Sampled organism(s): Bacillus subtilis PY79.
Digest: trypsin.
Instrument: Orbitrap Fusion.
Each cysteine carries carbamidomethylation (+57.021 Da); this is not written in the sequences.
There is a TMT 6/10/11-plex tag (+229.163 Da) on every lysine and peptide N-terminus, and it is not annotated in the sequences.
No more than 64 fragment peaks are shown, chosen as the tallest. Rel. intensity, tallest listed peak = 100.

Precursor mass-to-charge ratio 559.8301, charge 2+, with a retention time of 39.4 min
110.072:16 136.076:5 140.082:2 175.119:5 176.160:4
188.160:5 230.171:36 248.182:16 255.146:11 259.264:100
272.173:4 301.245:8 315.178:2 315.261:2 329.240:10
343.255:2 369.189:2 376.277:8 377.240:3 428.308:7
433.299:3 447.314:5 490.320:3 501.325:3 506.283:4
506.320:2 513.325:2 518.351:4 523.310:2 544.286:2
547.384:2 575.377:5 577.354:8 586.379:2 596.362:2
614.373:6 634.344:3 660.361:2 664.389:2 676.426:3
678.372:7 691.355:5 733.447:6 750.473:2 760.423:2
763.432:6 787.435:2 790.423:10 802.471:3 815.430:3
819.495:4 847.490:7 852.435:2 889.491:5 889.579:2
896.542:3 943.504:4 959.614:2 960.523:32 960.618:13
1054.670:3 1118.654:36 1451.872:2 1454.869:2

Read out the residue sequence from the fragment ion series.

A precursor at m/z 559.8301 with charge 2+ means a neutral mass of 1117.646 Da.

Stepping through the y ions from the C-terminus, beginning from water plus a proton (19.018):
y1 175.119: +156.101 = R
y2 272.173: +97.054 = P
y? 544.286: +272.113 = a gap, not read here
y? 691.355: +147.069 = F
y? 790.423: +99.068 = V
From the last y ion to the intact peptide (MH+): 328.23 = V with the terminal +229.16

b ions read from the N-terminal end; the starting point is a proton (1.007):
b1 329.240: +328.233 = V with the terminal +229.16
b2 428.308: +99.068 = V
b3 575.377: +147.069 = F
b4 676.426: +101.049 = T
b5 733.447: +57.021 = G
b6 847.490: +114.043 = N
The gap from the last b ion to the whole peptide (MH+, less water) is 253.15, which corresponds to a gap (could be P + R, in either order)

This spectrum was matched to VVFTGNPR, which has a computed mass of 1117.645 Da.

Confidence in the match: confident, 99%
Peak labels:
- y1, 175.119
- tag ion, 230.171
- y2-NH3, 255.146
- y2, 272.173
- a1, 301.245
- b1, 329.240
- y3-NH3, 369.189
- b2, 428.308
- y5, 544.286
- a3, 547.384
- b3, 575.377
- b4, 676.426
- y6, 691.355
- b5, 733.447
- y7, 790.423
- a6, 819.495
- b6, 847.490
- precursor, 1118.654
Further peaks fit a co-eluting peptide: M(+15.99)TVTHVWSGGK (3+, m/z 559.64): y1 376.277, y2 433.299, y3 490.320, y4 577.354, b4 678.372, y5 763.432, b5 815.430